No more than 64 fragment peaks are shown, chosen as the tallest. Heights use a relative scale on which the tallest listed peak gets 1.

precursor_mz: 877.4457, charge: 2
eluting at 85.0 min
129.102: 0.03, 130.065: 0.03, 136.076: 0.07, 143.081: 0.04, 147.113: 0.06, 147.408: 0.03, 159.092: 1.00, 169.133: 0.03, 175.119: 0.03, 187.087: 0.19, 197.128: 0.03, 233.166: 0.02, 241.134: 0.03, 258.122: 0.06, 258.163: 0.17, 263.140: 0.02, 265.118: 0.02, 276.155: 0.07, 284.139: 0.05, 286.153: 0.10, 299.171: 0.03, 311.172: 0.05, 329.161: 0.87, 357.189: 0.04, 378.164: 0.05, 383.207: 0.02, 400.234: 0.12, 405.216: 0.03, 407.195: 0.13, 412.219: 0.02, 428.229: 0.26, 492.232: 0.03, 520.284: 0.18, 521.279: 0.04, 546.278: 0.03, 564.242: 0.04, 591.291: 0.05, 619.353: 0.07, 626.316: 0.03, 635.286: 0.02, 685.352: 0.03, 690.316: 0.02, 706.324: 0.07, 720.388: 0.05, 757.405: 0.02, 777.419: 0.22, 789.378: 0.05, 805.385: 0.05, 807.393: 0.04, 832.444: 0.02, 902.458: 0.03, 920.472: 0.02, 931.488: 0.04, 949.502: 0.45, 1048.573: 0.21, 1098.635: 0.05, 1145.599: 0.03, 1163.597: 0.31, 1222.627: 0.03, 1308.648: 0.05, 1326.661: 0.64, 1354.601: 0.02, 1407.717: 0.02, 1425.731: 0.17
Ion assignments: 147.11 = y1, 276.16 = y2, 407.20 = y3, 520.28 = y4, 619.35 = y5, 720.39 = y6, 777.42 = y7, 949.50 = y9, 1048.57 = y10, 1163.60 = y11, 1326.66 = y12, 1425.73 = y13, 143.08 = b2, 329.16 = b3, 428.23 = b4, 591.29 = b5, 706.32 = b6, 805.39 = b7, 129.10 = y1-H2O, 931.49 = y9-H2O, 1145.60 = y11-H2O, 1308.65 = y12-H2O, 1407.72 = y13-H2O, 400.23 = a4, 258.12 = internal AW, 263.14 = internal VY, 286.15 = internal WV, 357.19 = internal AWV, 378.16 = internal VYD, 564.24 = internal WVYD, 136.08 = imm Y, 159.09 = imm W
Best hit: AAWVYDVATGTVLMEK
Posterior probability: 99%
Alternative assignments: -
Formula: C80H124N18O24S
Calculated mass: 1752.8757 Da
Mass error: +0.7 ppm
Intensity explained: 82%
Bond coverage: 13 of 15
Neutral mass: 1752.877 Da

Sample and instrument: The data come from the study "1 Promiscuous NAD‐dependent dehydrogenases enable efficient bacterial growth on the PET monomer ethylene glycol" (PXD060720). The analysed material came from Paracoccus denitrificans SD1. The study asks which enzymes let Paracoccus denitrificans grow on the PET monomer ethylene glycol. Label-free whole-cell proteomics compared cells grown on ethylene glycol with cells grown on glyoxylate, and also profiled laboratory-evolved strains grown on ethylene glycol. Digestion of the proteins employed trypsin. Instrument and fragmentation method: Orbitrap Exploris 480, HCD.